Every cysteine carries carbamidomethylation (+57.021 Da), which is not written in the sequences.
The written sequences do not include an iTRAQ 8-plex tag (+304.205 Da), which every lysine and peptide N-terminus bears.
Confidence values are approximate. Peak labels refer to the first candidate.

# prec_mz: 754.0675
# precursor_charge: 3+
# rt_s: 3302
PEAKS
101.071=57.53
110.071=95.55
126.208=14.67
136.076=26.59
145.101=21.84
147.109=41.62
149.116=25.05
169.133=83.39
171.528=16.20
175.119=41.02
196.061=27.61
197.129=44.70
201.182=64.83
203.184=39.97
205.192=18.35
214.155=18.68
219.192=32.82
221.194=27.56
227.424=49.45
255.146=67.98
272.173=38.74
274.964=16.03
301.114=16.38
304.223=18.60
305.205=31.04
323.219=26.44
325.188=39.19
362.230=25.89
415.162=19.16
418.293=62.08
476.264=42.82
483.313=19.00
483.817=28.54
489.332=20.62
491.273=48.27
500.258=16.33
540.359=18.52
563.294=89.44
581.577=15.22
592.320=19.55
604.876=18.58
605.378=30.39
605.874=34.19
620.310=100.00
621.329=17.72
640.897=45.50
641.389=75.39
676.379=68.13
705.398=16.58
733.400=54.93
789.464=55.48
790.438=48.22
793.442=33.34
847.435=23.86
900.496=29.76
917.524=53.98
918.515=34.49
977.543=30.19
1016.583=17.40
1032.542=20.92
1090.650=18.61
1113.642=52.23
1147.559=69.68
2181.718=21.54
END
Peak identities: 101.071 [immonium Q], 169.133 [int PV-CO], 175.119 [y1], 197.129 [int PV], 255.146 [y2-NH3], 272.173 [y2], 301.114 [int GQD], 325.188 [int PVQ], 362.230 [b1], 476.264 [y4], 491.273 [b2], 563.294 [y5], 592.320 [a3], 620.310 [b3], 676.379 [y6], 733.400 [b4], 789.464 [y7], 790.438 [b5], 847.435 [b6], 900.496 [y8-NH3], 917.524 [y8], 1016.583 [y9], 1032.542 [b8], 1113.642 [y10], 1147.559 [b9]
Top candidate: GEELGGGQDPVQLLSGFPR (prob. 0.99)
Modified residues: only the fixed ones
Chemical formula: C92[13C]7H158N27[15N]O32
Calculated monoisotopic mass: 2259.1802 Da
Matched intensity: 50%
Bonds covered: 16 of 18
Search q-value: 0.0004
Observed mass: 2259.181 Da

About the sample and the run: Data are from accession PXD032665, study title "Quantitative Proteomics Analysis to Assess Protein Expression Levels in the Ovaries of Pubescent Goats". This sample is of Capra hircus origin. Experimental condition: strain: Anhui white goat; material: ovary; itraq mix: prepubertal and pubertal ovaries. Cleavage enzyme: trypsin. The instrument used was Q Exactive HF.